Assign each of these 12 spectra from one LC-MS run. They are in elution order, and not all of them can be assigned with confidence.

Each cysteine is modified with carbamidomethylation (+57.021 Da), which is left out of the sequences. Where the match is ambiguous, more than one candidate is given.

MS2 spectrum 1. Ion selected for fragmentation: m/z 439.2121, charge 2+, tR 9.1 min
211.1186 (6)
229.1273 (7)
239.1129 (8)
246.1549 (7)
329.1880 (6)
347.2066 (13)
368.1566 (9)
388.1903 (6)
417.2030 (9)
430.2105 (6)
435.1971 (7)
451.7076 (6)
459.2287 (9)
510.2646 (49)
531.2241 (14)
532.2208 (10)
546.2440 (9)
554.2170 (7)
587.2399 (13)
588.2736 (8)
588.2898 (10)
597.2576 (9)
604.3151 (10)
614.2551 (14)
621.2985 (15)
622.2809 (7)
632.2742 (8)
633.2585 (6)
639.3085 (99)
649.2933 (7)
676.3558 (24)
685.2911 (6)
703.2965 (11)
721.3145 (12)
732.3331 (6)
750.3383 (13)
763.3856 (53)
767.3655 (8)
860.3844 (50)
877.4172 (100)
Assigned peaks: no ion series assigned
Putative IDs: none found

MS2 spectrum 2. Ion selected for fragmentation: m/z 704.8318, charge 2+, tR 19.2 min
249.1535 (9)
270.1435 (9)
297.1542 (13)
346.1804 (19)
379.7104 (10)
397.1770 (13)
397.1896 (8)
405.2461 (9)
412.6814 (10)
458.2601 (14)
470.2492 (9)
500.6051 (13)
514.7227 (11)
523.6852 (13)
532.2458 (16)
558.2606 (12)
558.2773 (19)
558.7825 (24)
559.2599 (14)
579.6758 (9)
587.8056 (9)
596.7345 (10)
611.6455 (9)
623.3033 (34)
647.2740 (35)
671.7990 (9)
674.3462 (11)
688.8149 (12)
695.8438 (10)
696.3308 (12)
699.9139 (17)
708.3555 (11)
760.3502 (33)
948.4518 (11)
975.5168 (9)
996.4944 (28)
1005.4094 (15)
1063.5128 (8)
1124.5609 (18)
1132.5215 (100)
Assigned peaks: 249.1535 a2+ | 346.1804 y3+ | 405.2461 b3+ | 532.2458 y5+ | 558.2606 y10-NH3++ | 623.3033 y11++ | 647.2740 y6+ | 695.8438 precursor-H2O++ | 696.3308 precursor-NH3++ | 760.3502 y7+ | 948.4518 b8+ | 1063.5128 b9+ | 1132.5215 y10+
Putative IDs:
1. YLKDELDAN[Deamidated]GNR	probable
Calculated monoisotopic mass: 1407.6630 Da | Explained intensity: 47% | Backbone bonds with an ion: 8 of 11 | Taxon: Caulobacter vibrioides

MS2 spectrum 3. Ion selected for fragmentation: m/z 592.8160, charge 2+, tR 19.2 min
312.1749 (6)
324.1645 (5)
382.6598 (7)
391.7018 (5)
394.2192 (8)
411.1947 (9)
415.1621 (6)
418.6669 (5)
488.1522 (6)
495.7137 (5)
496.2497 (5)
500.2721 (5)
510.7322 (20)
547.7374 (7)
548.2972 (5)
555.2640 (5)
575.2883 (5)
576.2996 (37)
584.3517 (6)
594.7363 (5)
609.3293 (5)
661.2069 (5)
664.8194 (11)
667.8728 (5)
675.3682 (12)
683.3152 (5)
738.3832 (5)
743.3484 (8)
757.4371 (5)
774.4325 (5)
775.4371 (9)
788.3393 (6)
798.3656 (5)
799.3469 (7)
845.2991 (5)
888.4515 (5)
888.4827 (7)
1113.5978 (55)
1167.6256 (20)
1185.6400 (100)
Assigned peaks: 411.1947 b4+ | 548.2972 y10-H2O++ | 576.2996 y5+ | 609.3293 b6+ | 675.3682 y6+ | 738.3832 b7+ | 774.4325 y7+ | 888.4827 y8+ | 1113.5978 y10+
Putative IDs:
1. APQNVVENVSK	secure
Calculated monoisotopic mass: 1183.6197 Da | Explained intensity: 31% | Backbone bonds with an ion: 6 of 10 | Taxon: Caulobacter vibrioides

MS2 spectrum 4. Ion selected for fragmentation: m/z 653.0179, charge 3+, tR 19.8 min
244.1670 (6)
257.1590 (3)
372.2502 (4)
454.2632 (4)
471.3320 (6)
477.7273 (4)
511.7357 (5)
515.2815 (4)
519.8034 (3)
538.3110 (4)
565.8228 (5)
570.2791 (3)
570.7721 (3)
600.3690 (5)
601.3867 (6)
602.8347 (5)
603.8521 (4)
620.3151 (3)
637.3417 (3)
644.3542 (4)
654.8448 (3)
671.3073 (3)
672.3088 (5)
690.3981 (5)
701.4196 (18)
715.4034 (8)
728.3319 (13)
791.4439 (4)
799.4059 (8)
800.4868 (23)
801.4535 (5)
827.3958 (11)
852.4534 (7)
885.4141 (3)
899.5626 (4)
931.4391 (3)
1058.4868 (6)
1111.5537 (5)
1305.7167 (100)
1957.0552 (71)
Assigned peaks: 244.1670 y2+ | 257.1590 b2+ | 454.2632 int EVKP | 471.3320 y4+ | 565.8228 y11++ | 570.2791 b13-H2O++ | 570.7721 b13-NH3++ | 600.3690 y5+ | 671.3073 b7+ | 701.4196 y6+ | 728.3319 b8+ | 799.4059 a9+ | 800.4868 y7+ | 827.3958 b9+ | 899.5626 y8+ | 1058.4868 b12+
Putative IDs:
1. KQGGQGN[Deamidated]GVGSSVVTEVKPK	probable
2. KQGGQ[Deamidated]GNGVGSSVVTEVKPK	outside chance
The site of the modification is ambiguous.
Calculated monoisotopic mass: 1956.0276 Da | Explained intensity: 31% | Backbone bonds with an ion: 10 of 19 | Taxon: Caulobacter vibrioides

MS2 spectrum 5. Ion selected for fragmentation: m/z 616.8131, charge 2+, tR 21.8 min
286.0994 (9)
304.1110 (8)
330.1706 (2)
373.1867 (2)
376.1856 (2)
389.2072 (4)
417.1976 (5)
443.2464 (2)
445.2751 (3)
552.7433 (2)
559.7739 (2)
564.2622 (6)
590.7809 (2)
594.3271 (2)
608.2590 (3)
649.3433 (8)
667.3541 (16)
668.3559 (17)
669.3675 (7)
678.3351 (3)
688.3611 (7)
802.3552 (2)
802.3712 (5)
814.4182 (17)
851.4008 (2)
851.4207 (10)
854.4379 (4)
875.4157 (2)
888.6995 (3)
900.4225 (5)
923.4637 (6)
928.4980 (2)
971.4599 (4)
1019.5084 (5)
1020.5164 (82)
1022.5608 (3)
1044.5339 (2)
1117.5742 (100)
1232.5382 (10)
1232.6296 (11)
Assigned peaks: 286.0994 b3-H2O+ | 304.1110 b3+ | 417.1976 b4+ | 564.2622 b5+ | 649.3433 y6-H2O+ | 667.3541 y6+ | 668.3559 y6+ 13C | 814.4182 y7+
Putative IDs:
1. STDLFPQAHSK selected as M+2	favoured

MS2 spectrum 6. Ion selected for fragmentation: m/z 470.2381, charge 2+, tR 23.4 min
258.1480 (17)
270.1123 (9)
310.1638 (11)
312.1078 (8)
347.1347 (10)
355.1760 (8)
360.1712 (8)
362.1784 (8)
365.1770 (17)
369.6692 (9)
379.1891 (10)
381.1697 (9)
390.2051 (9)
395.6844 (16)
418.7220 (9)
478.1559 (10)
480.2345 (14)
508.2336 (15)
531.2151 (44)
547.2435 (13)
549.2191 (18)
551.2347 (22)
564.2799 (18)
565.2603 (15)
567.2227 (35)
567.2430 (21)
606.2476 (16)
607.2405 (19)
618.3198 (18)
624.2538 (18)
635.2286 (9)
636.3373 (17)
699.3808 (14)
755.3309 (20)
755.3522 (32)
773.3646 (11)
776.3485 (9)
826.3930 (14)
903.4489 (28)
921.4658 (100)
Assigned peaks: no ion series assigned
Putative IDs: no confident match

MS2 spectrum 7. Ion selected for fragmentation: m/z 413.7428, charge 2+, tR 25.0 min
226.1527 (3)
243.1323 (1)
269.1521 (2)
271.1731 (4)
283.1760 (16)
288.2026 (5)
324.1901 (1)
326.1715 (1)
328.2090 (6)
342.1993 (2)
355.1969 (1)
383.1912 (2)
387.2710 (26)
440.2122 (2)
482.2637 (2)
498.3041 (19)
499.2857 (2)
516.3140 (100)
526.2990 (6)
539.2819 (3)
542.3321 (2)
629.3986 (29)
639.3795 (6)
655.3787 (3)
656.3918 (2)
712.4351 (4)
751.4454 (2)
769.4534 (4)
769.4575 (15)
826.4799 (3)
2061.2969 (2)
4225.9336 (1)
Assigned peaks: 243.1323 int LE | 271.1731 y2-NH3+ | 288.2026 y2+ | 324.1901 int LEV-H2O | 326.1715 int T[Dehydrated]LE | 342.1993 int LEV | 383.1912 int GT[Dehydrated]LE | 387.2710 y3+ | 440.2122 b5+ | 498.3041 y4-H2O+ | 499.2857 y4-NH3+ | 516.3140 y4+ | 539.2819 b6+ | 629.3986 y5+ | 712.4351 y6+ | 751.4454 y7-H2O+ | 769.4575 y7+ | 826.4799 precursor+
Putative IDs:
1. GGT[Dehydrated]LEVIR	probable
Calculated monoisotopic mass: 825.4709 Da | Explained intensity: 80% | Backbone bonds with an ion: 6 of 7 | Taxon: Caulobacter vibrioides

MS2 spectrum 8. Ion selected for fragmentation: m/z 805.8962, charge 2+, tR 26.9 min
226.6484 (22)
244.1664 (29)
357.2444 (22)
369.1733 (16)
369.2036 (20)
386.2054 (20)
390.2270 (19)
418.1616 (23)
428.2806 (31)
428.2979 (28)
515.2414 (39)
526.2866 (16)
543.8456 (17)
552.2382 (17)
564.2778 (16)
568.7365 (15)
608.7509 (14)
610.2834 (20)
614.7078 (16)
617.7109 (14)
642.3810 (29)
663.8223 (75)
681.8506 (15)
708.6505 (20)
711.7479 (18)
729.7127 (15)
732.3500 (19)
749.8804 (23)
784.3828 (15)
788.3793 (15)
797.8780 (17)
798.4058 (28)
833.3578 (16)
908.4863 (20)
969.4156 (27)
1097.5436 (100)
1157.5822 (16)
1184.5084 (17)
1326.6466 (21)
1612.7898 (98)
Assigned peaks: 244.1664 y2+ | 357.2444 y3+ | 369.1733 b4-NH3+ | 386.2054 b4+ | 390.2270 y7++ | 428.2806 y4+ | 515.2414 b5+ | 526.2866 y5-NH3+ | 642.3810 y6+ | 663.8223 y12++ | 908.4863 y8+ | 969.4156 b9+ | 1326.6466 y12+
Putative IDs:
1. GQVTEGMEHVDALPK	secure
Calculated monoisotopic mass: 1609.7770 Da | Explained intensity: 36% | Backbone bonds with an ion: 9 of 14 | Taxon: Caulobacter vibrioides

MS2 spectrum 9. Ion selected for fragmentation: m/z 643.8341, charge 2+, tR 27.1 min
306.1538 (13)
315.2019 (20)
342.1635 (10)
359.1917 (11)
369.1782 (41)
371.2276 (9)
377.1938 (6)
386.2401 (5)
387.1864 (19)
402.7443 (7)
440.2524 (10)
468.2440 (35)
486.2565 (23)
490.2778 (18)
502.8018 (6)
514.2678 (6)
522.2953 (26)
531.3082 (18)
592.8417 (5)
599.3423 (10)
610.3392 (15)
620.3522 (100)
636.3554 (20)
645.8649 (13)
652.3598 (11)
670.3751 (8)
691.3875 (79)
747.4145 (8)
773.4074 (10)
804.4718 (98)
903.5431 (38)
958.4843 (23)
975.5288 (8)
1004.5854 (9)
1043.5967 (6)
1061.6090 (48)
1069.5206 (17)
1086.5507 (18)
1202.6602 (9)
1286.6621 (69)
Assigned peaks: 514.2678 b5+ | 610.3392 y5+ | 773.4074 y6+ | 958.4843 y8+ | 1069.5206 y9-NH3+ | 1086.5507 y9+ | 1286.6621 precursor+
Putative IDs:
1. SIQNAYHLANR	favoured

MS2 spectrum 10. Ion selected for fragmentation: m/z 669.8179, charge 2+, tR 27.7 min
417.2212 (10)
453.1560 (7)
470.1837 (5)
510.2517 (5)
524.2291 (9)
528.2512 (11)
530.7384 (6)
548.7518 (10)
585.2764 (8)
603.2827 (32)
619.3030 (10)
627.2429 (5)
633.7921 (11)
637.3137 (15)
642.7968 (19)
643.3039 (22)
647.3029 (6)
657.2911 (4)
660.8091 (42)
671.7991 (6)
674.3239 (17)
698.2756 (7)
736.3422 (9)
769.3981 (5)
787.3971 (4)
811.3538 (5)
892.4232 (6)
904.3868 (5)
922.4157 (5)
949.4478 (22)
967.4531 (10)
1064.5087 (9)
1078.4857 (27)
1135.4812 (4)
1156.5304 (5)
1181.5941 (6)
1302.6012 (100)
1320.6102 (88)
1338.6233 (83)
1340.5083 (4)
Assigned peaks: no ion series assigned
Putative IDs: unidentified

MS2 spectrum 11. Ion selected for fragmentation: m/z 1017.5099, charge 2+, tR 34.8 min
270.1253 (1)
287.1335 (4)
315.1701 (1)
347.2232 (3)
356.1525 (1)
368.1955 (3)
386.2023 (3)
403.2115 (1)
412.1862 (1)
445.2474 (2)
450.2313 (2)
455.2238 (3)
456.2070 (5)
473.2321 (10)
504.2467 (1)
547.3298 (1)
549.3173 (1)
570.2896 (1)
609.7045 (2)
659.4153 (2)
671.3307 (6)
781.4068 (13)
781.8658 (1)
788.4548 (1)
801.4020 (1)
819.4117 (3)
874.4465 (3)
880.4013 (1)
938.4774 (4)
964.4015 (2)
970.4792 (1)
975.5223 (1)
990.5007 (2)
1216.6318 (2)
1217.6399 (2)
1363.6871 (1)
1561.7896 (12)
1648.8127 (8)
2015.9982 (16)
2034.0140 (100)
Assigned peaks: 287.1335 b3+ | 347.2232 y3+ | 368.1955 b4-H2O+ | 386.2023 b4+ | 455.2238 b5-H2O+ | 456.2070 b5-NH3+ | 473.2321 b5+ | 570.2896 b6+ | 659.4153 y6+ | 671.3307 b7+ | 781.4068 y14++ | 788.4548 y7+ | 874.4465 y16++ | 938.4774 y17++ | 1216.6318 y11+ | 1217.6399 y11+ 13C | 1363.6871 y12+ | 1561.7896 y14+ | 1648.8127 y15+ | 2034.0140 precursor+
Putative IDs:
1. ASQVSPTFQNGEQ[Deamidated]IQASLK	favoured
2. ASQVSPTFQN[Deamidated]GEQIQASLK	outside chance
3. ASQVSPTFQNGEQIQ[Deamidated]ASLK	outside chance
The site of the modification is ambiguous.
Taxon: Caulobacter vibrioides

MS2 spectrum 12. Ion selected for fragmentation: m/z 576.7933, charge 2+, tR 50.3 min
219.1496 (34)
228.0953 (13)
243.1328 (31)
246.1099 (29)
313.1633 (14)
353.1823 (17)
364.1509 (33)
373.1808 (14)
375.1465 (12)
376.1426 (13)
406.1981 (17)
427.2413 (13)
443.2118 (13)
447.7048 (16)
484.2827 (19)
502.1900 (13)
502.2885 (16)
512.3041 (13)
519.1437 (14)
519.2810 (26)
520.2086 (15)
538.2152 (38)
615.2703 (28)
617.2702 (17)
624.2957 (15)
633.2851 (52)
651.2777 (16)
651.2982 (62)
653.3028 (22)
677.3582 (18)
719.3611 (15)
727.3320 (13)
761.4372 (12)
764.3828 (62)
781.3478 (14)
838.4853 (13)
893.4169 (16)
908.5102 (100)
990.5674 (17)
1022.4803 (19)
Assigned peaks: 228.0953 b3-H2O+ | 243.1328 y2-NH3+ | 246.1099 b3+ | 364.1509 int AEY | 375.1465 b4+ | 406.1981 int EYL | 484.2827 y4-H2O+ | 502.2885 y4+ | 519.2810 int EYLL | 520.2086 b5-H2O+ | 538.2152 b5+ | 633.2851 b6-H2O+ | 651.2982 b6+ | 764.3828 b7+ | 893.4169 b8+
Putative IDs:
1. SSAEYLLEQL	secure
Calculated monoisotopic mass: 1151.5710 Da | Explained intensity: 47% | Backbone bonds with an ion: 6 of 9 | Taxon: Caulobacter vibrioides

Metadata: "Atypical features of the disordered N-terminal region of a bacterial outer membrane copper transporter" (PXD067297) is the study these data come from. Taxon: Caulobacter vibrioides NA1000. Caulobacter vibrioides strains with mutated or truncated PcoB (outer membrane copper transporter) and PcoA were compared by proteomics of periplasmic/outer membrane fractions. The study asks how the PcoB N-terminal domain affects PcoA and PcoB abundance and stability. Sample conditions: strain: NA1000; medium: PYE. The sample was digested using trypsin. Which instrument? timsTOF Pro.